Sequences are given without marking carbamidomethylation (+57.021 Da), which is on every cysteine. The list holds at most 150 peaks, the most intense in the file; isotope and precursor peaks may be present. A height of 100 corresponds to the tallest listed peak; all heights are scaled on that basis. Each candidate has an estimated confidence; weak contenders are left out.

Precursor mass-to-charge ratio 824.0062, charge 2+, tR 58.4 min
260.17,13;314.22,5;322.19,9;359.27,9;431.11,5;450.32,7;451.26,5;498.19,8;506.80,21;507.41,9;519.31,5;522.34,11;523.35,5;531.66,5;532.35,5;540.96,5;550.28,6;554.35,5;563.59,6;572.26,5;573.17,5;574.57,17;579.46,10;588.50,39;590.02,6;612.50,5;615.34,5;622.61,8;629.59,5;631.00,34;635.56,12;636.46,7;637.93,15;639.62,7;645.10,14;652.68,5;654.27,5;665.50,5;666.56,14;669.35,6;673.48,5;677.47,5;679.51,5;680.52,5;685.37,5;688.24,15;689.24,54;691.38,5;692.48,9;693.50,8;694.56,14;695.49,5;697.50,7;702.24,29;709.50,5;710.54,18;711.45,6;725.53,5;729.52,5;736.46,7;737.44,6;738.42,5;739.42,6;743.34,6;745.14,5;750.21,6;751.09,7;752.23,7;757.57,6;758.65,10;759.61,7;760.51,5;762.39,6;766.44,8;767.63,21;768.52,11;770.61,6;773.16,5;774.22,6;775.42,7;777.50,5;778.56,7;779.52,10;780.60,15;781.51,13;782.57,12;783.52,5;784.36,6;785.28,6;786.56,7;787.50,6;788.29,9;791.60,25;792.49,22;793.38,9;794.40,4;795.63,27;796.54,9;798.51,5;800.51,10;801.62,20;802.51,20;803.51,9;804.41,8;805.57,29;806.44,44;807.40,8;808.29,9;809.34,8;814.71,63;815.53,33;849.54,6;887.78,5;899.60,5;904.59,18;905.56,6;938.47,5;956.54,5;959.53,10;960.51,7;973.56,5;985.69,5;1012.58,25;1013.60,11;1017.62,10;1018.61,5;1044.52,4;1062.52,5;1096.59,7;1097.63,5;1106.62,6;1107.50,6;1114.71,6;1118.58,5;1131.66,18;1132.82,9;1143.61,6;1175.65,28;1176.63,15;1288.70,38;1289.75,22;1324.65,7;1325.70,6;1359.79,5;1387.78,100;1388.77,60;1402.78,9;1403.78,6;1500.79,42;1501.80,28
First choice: IMASLNLLRYLVIK
How sure: 99%
Molecular formula: C77H135N19O18S
Theoretical neutral mass: 1645.9953 Da
Error: +1.5 ppm
Matched intensity: 39%
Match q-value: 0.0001
Precursor neutral mass: 1645.998 Da
Stretches of unproven order: S4-L5
Peaks accounted for:
mz,ion
260.17,y2
359.27,y3
498.19,b5-H2O
506.80,b9++
588.50,b10++
666.56,y11++
694.56,b12++
743.34,b7
767.63,y13++
791.60,y6
814.71,precursor-H2O++
904.59,y7
905.56,y7 13C
1012.58,b9
1013.60,b9 13C
1017.62,y8
1018.61,y8 13C
1114.71,y9-NH3
1131.66,y9
1132.82,y9 13C
1175.65,b10
1176.63,b10 13C
1288.70,b11
1289.75,b11 13C
1359.79,a12
1387.78,b12
1388.77,b12 13C
1402.78,y12
1403.78,y12 13C
1500.79,b13
1501.80,b13 13C

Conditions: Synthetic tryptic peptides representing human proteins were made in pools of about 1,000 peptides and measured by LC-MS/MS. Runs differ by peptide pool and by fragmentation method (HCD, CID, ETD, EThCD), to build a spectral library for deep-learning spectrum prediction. The sample: run type: standard; material: synthetic tryptic peptide pool. Peptides were fragmented with CID and the spectra were recorded on Orbitrap Fusion ETD. MS2 resolution: low (0.5 m/z tolerance). Source: synthetic peptides.